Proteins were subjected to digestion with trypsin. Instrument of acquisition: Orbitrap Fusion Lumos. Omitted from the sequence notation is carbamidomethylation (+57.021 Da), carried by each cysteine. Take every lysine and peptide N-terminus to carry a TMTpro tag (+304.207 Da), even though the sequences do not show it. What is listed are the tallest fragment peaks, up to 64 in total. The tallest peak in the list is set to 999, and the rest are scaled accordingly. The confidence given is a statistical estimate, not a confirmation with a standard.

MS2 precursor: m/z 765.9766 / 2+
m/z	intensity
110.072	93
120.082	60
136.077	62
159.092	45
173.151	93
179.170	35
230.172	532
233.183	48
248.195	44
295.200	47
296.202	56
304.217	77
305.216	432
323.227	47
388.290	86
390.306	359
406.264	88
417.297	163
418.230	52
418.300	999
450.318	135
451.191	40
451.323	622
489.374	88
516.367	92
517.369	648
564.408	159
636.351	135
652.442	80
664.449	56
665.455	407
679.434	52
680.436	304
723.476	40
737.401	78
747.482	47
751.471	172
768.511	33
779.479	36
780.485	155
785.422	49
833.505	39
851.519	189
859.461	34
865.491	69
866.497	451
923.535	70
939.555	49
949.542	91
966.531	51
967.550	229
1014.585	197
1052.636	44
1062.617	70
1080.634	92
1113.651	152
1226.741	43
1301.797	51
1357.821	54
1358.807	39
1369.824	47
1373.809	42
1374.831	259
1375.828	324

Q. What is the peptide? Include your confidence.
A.
- LVYADTIK [0.99]

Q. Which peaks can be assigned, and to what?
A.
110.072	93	unassigned
120.082	60	unassigned
136.077	62	imm(Y)
159.092	45	unassigned
173.151	93	unassigned
179.170	35	unassigned
230.172	532	unassigned
233.183	48	unassigned
248.195	44	unassigned
295.200	47	unassigned
296.202	56	unassigned
304.217	77	unassigned
305.216	432	whole tag
323.227	47	unassigned
388.290	86	unassigned
390.306	359	a1
406.264	88	unassigned
417.297	163	unassigned
418.230	52	unassigned
418.300	999	b1
450.318	135	unassigned
451.191	40	unassigned
451.323	622	y1
489.374	88	a2
516.367	92	unassigned
517.369	648	b2
564.408	159	y2
636.351	135	unassigned
652.442	80	a3
664.449	56	unassigned
665.455	407	y3
679.434	52	unassigned
680.436	304	b3
723.476	40	a4
737.401	78	unassigned
747.482	47	unassigned
751.471	172	b4
768.511	33	unassigned
779.479	36	unassigned
780.485	155	y4
785.422	49	unassigned
833.505	39	y5-H2O
851.519	189	y5
859.461	34	unassigned
865.491	69	unassigned
866.497	451	b5
923.535	70	unassigned
939.555	49	a6
949.542	91	b6-H2O
966.531	51	unassigned
967.550	229	b6
1014.585	197	y6
1052.636	44	a7
1062.617	70	b7-H2O
1080.634	92	b7
1113.651	152	y7
1226.741	43	unassigned
1301.797	51	unassigned
1357.821	54	unassigned
1358.807	39	unassigned
1369.824	47	unassigned
1373.809	42	unassigned
1374.831	259	unassigned
1375.828	324	unassigned

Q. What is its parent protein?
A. Acyl-coenzyme A thioesterase 11 (Acot11, Q8VHQ9), residues 187 to 194.